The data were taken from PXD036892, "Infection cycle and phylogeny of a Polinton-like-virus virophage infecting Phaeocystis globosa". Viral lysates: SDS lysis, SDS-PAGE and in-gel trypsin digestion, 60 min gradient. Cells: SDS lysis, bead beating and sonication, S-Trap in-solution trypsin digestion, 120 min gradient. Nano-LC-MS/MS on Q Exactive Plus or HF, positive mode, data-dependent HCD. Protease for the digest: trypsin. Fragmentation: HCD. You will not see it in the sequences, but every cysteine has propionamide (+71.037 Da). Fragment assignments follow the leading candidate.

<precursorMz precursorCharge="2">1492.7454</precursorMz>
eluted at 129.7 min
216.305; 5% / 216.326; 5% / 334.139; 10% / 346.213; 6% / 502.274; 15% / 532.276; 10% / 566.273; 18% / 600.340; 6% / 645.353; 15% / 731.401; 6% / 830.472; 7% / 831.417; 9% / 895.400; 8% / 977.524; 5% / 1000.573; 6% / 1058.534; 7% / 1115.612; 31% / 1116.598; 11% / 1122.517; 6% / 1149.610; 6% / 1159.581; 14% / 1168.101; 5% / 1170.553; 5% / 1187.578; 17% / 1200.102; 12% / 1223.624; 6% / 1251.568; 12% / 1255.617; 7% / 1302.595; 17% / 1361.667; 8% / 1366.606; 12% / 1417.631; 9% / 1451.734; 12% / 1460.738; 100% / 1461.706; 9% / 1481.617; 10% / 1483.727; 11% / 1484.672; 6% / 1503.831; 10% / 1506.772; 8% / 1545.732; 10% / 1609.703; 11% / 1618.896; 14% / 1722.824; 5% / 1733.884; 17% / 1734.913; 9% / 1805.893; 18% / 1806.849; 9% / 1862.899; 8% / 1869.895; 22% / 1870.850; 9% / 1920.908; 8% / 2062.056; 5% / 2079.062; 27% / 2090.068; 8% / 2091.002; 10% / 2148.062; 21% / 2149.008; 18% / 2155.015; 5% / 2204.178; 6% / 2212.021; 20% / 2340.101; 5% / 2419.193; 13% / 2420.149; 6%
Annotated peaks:
mz,ion
566.27,y4
895.40,y7
1122.52,y9
1251.57,y10
1366.61,y11
1481.62,y12
1609.70,y13
1722.82,y14
1869.90,y15
2155.02,y18
2212.02,y19
2340.10,y20
1170.55,y20++
1255.62,y22++
346.21,b3
532.28,b5
645.35,b6
830.47,b8
1000.57,b10
1115.61,b11
1503.83,b14
1618.90,b15
1733.88,b16
2090.07,b19
2419.19,b22
502.27,y4-CH4SO
1058.53,y9-CH4SO
1187.58,y10-CH4SO
1302.60,y11-CH4SO
1417.63,y12-CH4SO
1920.91,y16-CH4SO
2091.00,y18-CH4SO
1460.74,precursor-CH4SO++
1483.73,precursor-H2O++
334.14,internal FEG
Top candidate: VVFEGLKGGLDFLKDDENINSQPFM[+15.9949]R
Match probability: 99%
Formula: C133H206N34O42S
Monoisotopic mass: 2983.4750 Da
Error: +0.4 ppm
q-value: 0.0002
Stretches of unproven order: V1-F3, G9-L10, N18-I19, N20-Q22, P23-R26